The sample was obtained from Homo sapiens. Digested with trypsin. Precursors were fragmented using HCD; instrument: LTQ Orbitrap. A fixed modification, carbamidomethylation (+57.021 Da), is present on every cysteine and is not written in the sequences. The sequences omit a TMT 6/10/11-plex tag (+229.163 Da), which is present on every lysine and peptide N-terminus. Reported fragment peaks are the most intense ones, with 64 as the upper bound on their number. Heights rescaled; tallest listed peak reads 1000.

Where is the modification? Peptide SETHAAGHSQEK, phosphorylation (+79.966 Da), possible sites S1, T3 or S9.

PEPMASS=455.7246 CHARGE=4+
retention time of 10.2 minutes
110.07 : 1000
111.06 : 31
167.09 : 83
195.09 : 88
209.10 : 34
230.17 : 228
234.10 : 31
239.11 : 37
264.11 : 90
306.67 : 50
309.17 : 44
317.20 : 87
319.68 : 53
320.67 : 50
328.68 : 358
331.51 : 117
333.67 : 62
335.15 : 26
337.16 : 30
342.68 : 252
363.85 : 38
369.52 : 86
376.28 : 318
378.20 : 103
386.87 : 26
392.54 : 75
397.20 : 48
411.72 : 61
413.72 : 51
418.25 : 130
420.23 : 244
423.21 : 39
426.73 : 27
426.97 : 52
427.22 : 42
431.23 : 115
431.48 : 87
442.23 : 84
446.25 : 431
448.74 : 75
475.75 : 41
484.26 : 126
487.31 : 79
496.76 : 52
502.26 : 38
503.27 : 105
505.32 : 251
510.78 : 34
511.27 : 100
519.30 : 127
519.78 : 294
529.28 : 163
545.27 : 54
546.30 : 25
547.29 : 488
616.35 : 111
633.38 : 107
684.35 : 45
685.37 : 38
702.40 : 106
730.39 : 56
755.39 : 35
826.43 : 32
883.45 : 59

Checked against b4++ at 342.68, b5++ at 378.20 and b3 at 547.29: S9 fits, no fit for T3. Fits S9, not S1: b4++ at 342.68, b2 at 446.25 and b3 at 547.29. The modification is on S9: SETHAAGHS[+79.9663]QEK.

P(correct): 0.99
Annotation: imm H at 110.07; int. GH-CO at 167.09; int. GH at 195.09; int. HA at 209.10; whole tag at 230.17; int. TH at 239.11; b1 at 317.20; b4-H2O++ at 333.67; int. HAAG at 337.16; b4++ at 342.68; y1 at 376.28; b5++ at 378.20; b6++ at 413.72; a2 at 418.25; y5-H3PO4++ at 420.23; precursor-H3PO4++++ at 431.23; precursor-H3PO4++++ isotope at 431.48; b7++ at 442.23; b2 at 446.25; y6-H3PO4++ at 448.74; y7-H3PO4++ at 484.26; y2-H2O at 487.31; y2 at 505.32; a3 at 519.30; y8-H3PO4++ at 519.78; b3-H2O at 529.28; b9-H3PO4++ at 545.27; b3 at 547.29; y3-NH3 at 616.35; y3 at 633.38; b4 at 684.35; y4-H3PO4 at 702.40; b5 at 755.39; b6 at 826.43; b7 at 883.45